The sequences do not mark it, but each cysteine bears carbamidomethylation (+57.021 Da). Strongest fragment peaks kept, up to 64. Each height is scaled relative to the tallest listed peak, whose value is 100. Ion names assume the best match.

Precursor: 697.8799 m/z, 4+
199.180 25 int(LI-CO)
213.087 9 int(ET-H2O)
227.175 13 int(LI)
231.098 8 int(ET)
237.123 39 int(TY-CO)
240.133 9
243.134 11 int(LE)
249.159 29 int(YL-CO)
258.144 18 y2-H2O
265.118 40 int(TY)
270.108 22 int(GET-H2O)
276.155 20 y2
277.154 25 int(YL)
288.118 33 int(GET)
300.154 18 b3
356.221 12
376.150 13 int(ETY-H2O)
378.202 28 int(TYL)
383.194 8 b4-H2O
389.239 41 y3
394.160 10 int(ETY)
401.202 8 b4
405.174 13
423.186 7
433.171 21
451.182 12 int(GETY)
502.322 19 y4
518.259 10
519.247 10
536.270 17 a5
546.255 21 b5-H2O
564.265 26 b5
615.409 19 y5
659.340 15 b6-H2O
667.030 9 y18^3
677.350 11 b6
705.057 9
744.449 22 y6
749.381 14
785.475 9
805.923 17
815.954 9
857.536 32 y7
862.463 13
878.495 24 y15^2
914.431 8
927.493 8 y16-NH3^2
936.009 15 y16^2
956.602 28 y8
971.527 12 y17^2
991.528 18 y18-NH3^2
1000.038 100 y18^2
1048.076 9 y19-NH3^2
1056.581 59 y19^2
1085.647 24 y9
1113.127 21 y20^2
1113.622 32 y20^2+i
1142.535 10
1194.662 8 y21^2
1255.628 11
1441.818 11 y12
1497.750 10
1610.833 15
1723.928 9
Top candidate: IGETYLIGADGEKNNKEVLELILEK (very high)
Molecular formula: C124H206N30O42
Monoisotopic mass: 2787.4906 Da
Precursor mass error: -0.0 ppm
Bond coverage: 17 of 24
From protein: dTDP-glucose 4,6-dehydratase (rmlB, P95780)
Protein positions: 246-270
Protein's organism: Streptococcus mutans
Measured neutral mass: 2787.490 Da

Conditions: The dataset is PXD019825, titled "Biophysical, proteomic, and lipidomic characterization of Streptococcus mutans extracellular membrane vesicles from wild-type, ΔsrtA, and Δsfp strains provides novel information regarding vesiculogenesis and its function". Biological source: Streptococcus mutans serotype C. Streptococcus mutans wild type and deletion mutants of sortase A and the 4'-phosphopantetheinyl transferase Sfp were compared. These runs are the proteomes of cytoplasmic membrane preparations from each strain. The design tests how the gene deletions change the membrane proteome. Recorded for this sample: material: cytoplasmic membrane; medium: Terleckyj defined medium; genotype: wild type. The proteins underwent trypsin digestion. Acquisition was done on Q Exactive HF.